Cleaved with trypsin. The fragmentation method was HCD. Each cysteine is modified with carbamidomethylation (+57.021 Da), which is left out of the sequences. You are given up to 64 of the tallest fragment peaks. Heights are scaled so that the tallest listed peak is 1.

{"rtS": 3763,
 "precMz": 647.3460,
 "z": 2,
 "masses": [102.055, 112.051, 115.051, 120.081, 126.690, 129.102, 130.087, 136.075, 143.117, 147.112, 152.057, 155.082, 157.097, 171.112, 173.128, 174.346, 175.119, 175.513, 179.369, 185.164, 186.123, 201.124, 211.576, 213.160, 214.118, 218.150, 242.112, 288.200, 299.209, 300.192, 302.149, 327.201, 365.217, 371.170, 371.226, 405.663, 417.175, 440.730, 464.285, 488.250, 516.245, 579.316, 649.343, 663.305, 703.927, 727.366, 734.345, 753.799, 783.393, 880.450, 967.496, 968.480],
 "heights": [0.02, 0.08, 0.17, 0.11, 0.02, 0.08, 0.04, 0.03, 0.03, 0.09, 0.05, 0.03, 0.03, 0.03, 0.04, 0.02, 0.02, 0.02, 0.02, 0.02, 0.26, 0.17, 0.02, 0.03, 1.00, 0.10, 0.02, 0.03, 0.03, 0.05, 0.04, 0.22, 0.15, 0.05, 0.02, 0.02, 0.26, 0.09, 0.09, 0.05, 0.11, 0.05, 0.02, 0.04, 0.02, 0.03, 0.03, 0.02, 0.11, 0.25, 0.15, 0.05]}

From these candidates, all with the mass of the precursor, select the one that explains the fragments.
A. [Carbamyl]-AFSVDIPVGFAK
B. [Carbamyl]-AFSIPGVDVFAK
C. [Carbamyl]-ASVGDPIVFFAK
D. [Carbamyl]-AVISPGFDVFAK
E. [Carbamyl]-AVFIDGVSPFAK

It is D, [Carbamyl]-AVISPGFDVFAK.

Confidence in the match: 99%
Peak annotations: b2 (214.12), a2 (186.12), internal PGFD (417.18), y8 (880.45), b3 (327.20), b1 (115.05), y2-NH3 (201.12), y3 (365.22), y9 (967.50), y7 (783.39), imm(F) (120.08), internal PGFDV (516.25), y2 (218.15), y8^2 (440.73), y4 (464.29), y1 (147.11), y1-H2O (129.10), internal VIS (300.19), y5 (579.32), y1-NH3 (130.09), internal PGF (302.15), internal PG (155.08), a3 (299.21), internal VI (213.16), internal VI-CO (185.16), internal SPG (242.11)